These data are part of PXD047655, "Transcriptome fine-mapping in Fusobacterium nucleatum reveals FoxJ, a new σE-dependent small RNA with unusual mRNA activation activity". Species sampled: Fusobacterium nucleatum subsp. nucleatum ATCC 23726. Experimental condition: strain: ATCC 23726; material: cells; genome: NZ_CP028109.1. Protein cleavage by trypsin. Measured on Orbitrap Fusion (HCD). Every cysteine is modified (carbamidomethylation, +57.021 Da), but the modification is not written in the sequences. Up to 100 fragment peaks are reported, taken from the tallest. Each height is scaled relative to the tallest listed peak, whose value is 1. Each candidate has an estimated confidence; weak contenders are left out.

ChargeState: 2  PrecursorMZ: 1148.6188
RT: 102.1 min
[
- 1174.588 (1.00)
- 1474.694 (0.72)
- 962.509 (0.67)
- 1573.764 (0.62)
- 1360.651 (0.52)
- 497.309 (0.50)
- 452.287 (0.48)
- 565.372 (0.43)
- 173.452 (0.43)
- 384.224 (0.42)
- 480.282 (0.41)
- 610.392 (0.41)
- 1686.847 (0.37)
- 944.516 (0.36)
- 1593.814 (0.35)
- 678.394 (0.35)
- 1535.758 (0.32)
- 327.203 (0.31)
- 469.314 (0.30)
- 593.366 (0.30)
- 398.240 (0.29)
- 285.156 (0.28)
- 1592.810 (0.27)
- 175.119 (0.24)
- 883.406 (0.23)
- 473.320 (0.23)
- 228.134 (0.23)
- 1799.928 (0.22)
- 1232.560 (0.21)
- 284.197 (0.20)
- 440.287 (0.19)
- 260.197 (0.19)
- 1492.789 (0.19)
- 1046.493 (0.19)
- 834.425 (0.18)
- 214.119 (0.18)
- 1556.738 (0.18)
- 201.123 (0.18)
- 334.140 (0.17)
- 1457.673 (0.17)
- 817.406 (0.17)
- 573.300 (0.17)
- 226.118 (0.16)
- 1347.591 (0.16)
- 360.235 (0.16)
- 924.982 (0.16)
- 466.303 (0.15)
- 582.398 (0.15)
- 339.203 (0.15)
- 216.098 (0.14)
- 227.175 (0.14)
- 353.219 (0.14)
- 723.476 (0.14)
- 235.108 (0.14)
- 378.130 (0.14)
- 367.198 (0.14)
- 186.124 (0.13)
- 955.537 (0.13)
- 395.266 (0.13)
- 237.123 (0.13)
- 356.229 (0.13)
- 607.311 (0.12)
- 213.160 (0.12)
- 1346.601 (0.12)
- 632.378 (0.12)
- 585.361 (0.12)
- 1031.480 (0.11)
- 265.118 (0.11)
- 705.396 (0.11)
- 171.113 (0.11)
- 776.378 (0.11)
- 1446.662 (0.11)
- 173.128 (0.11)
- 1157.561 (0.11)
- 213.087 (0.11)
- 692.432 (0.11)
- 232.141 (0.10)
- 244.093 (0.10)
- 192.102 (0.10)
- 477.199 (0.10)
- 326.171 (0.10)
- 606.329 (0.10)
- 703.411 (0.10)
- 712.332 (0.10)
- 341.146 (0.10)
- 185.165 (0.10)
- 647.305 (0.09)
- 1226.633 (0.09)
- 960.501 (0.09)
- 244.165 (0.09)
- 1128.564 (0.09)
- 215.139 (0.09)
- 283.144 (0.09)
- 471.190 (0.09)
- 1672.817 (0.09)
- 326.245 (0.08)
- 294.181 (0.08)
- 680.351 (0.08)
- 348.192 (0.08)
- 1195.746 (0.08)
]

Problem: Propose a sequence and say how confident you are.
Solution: LGLNVLLVNGEPDQMTEIGRK [confident]

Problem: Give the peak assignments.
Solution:
171.11  b2
284.20  b3
285.16  internal GLN
326.25  internal VLL
327.20  internal LNV
341.15  internal PDQ
360.24  y3
384.22  internal GLNV
398.24  b4
440.29  internal LNVL
469.31  a5
473.32  y4
480.28  b5-NH3
497.31  b5
582.40  a6
593.37  b6-NH3
610.39  b6
703.41  y6
723.48  b7
962.51  y8
1157.56  y10-NH3
1174.59  y10
1360.65  y12
1457.67  y13-NH3
1474.69  y13
1556.74  y14-NH3
1573.76  y14
1686.85  y15
1799.93  y16

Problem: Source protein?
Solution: N-acetyl sugar amidotransferase (HMPREF0397_1941, D5RFF6), residues 83 to 103.

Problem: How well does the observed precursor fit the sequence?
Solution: Expected m/z 1148.6201; deviation -1.1 ppm.

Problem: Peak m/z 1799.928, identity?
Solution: You are looking at y16 at m/z 1799.928, which corresponds to the last 16 residues (LLVNGEPDQMTEIGRK), charge 1+.